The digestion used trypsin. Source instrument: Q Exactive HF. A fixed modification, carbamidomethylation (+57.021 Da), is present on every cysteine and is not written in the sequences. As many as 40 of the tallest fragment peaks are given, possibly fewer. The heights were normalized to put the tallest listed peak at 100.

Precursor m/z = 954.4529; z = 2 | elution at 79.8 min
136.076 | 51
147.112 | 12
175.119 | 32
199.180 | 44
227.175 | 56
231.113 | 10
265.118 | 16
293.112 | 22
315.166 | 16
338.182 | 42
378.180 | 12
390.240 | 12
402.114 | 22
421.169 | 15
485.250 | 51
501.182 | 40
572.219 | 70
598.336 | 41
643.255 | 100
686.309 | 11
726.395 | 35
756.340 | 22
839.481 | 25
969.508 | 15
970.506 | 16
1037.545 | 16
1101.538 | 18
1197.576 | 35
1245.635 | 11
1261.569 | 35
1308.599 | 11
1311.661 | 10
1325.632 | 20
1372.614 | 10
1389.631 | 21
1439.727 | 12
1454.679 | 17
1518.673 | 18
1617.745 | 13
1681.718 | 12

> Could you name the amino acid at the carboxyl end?
Arginine, written R.

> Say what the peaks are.
136.08 -> imm(Y), 175.12 -> y1, 199.18 -> a2, 227.18 -> b2, 265.12 -> internal-YE-CO, 293.11 -> internal-YE, 338.18 -> y2, 390.24 -> b3, 421.17 -> internal-YEQ, 485.25 -> y3, 598.34 -> y4, 686.31 -> y10-H2O(2+), 726.40 -> y5, 839.48 -> y6, 1037.55 -> y8-CH4SO, 1101.54 -> y8, 1197.58 -> y9-CH4SO, 1261.57 -> y9, 1325.63 -> y10-CH4SO, 1372.61 -> y10-NH3, 1389.63 -> y10, 1454.68 -> y11-CH4SO, 1518.67 -> y11, 1617.75 -> y12-CH4SO, 1681.72 -> y12

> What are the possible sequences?
ILYEQCM(ox)DLQLFYR
Confidence in the match: 0.99
Competing matches: -

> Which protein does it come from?
Spectrin alpha chain (A0A7M7IPM5), residues 466 to 479; the same sequence is also encoded elsewhere (other genes: 1).

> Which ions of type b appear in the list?
b2 and b3.